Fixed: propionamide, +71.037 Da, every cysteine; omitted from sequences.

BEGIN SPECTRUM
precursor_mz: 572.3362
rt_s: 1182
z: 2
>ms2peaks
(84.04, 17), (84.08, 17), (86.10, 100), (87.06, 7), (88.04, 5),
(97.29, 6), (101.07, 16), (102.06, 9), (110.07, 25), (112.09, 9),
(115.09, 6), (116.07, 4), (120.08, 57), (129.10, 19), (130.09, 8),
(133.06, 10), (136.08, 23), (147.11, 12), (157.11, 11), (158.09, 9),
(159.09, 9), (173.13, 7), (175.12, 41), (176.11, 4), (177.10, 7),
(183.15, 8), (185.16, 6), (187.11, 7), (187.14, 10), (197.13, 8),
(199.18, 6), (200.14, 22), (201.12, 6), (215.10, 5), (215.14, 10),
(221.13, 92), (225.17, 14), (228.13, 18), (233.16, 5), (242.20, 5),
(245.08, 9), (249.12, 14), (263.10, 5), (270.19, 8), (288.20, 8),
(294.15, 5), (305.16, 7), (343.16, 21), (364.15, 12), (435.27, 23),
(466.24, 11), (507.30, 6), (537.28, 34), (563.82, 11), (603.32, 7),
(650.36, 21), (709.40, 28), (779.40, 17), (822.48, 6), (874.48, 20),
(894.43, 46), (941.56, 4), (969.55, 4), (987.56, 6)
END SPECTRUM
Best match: RIPLNDLFR 98%
Mods: none
Calculated mass: 1142.6560 Da
Error: +1.6 ppm
Backbone bonds with an ion: 5 of 8
Precursor neutral mass: 1142.658 Da
Termini: one end was not made by the enzyme
Order taken from the database: P3-D6
Peaks accounted for:
86.10	imm(L/I)
87.06	imm(N)
88.04	imm(D)
112.09	imm(R-NH3)
120.08	imm(F)
157.11	y1-H2O
158.09	y1-NH3
175.12	y1
242.20	a2
270.19	b2
305.16	y2-NH3
343.16	internal LND
435.27	y3
563.82	prec-NH3++
709.40	b6
822.48	b7
874.48	y7
941.56	a8
969.55	b8
987.56	y8

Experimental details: Sample organism: Homo sapiens. Sample details: material: cerebral thrombus; clinical group: acute ischemic stroke with large vessel occlusion; treatment: mechanical thrombectomy; extract: gel portion 130-40 kDa, in-gel tryptic digest. Enzyme used for proteolysis: trypsin. Instrument and fragmentation method: Q Exactive, HCD.